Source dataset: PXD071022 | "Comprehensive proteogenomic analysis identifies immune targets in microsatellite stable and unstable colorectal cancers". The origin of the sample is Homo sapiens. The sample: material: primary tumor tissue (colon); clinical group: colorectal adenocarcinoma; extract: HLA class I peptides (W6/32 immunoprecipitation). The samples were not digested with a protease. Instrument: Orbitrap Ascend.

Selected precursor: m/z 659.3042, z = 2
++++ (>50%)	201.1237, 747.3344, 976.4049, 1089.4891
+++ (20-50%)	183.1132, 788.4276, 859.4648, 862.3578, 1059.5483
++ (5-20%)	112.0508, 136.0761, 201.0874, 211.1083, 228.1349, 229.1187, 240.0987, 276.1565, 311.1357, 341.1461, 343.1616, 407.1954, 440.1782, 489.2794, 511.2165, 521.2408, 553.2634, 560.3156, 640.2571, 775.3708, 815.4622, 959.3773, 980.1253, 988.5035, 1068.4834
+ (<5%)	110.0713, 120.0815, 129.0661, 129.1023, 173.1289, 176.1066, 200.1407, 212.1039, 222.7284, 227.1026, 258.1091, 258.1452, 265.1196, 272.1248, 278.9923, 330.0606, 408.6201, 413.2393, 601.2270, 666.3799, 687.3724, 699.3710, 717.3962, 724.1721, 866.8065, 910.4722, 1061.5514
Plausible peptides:
* EVLNDPENMEK, 0.99
Elemental formula: C54H88N14O22S | Theoretical neutral mass: 1316.5918 Da | Precursor error: +1.5 ppm | Cleavages seen: 7 of 10 | Source protein: Kinesin light chain 1 (KLC1, Q07866) | Location: 508-518 | Species: Homo sapiens | Neutral mass: 1316.594 Da
Peaks accounted for: 129.10: y(1)-H2O, 200.14: int(LN-CO), 201.12: a(2), 211.11: b(2)-H2O, 227.10: int(PE), 228.13: int(LN), 229.12: b(2), 258.15: y(2)-H2O, 276.16: y(2), 341.15: int(PEN), 343.16: int(LND), 407.20: y(3), 521.24: y(4), 553.26: b(5)-H2O, 601.23: int(PENME), 747.33: y(6), 862.36: y(7), 959.38: y(8)-NH3, 976.40: y(8), 1089.49: y(9)